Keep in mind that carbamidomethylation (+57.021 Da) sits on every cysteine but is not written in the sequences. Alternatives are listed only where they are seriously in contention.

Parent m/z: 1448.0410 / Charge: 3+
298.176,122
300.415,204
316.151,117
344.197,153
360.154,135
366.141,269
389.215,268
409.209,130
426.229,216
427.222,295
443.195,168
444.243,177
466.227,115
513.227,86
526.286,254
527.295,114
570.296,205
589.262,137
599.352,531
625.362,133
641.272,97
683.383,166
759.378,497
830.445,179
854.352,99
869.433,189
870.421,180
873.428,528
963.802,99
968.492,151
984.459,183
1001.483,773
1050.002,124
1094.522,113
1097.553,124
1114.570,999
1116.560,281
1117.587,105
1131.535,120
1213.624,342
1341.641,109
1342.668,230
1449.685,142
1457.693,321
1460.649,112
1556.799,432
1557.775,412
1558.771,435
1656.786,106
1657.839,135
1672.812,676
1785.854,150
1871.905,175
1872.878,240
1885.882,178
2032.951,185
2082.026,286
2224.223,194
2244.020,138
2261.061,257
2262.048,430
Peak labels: 298.176 is int(PIS); 316.151 is int(SEV); 344.197 is b3; 360.154 is int(PDF); 389.215 is y3; 427.222 is int(PISE); 526.286 is int(PISEV); 570.296 is b5; 589.262 is int(PDFTQ); 599.352 is y5; 683.383 is b6; 759.378 is y6; 830.445 is b7; 873.428 is y7; 984.459 is y8-NH3; 1001.483 is y8; 1097.553 is y9-NH3; 1114.570 is b9; 1213.624 is y10; 1342.668 is y11; 1457.693 is y12; 1556.799 is y13; 1558.771 is b13; 1672.812 is b14; 1871.905 is y16; 2082.026 is y18; 2244.020 is b19-NH3; 2261.061 is b19; 2262.048 is b19+i
Top hit: [+26.0157]-FLGPEIFFHPEFANPDFTQPISEVVDEVIQNCPIDVR (confidence 75%) or none of these (confidence 25%)
Neutral mass: 4341.101 Da

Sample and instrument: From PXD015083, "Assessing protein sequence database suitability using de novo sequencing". Experimental condition: organism: Leucoraja erinacea (little skate); material: ampullae of Lorenzini hydrogel; extract: tryptic digest, MCX solid phase extraction. Enzyme: trypsin. Dissociation method: HCD.